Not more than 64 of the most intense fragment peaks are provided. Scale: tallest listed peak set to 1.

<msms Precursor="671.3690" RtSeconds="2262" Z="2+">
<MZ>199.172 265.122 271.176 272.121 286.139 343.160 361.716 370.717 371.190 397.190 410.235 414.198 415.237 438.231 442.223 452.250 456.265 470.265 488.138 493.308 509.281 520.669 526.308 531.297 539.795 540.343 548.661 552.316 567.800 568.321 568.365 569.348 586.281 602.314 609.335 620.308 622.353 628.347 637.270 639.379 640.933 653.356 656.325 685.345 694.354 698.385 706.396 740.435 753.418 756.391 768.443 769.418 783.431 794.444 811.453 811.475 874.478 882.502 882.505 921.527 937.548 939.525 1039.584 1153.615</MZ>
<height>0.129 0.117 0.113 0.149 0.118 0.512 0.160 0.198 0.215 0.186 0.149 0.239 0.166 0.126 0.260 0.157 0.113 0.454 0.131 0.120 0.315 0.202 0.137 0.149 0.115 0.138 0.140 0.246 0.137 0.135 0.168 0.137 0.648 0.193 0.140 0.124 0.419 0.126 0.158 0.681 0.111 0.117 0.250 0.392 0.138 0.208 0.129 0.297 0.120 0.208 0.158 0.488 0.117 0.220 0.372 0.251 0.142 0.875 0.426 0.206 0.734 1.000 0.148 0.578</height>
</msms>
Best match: IIGNAVATAAGVDVA 90%
Elemental formula: C58H100N16O20
Monoisotopic mass: 1340.7300 Da
Intensity explained: 38%
Backbone bonds with an ion: 6 of 14
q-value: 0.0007
Source protein: S-layer protein (rsaA, P35828)
Taxon: Caulobacter vibrioides
Peptide ends: one end was not made by the enzyme
Explained peaks: 602.314 y7 | 639.379 b7 | 740.435 b8 | 811.475 b9 | 882.505 b10 | 939.525 b11 | 1153.615 b13 | 286.139 y3-H2O | 442.223 y5-H2O | 685.345 y8-H2O | 756.391 y9-H2O | 452.250 b5-NH3 | 622.353 b7-NH3 | 794.444 b9-NH3 | 921.527 b11-H2O | 343.160 int AGVD | 371.190 int GVDV

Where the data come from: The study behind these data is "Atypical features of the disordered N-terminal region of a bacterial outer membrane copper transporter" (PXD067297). The origin of the sample is Caulobacter vibrioides NA1000. Conditions of this sample: strain: NA1000; medium: PYE. Digestion: trypsin. Measurements were performed with timsTOF Pro as the instrument.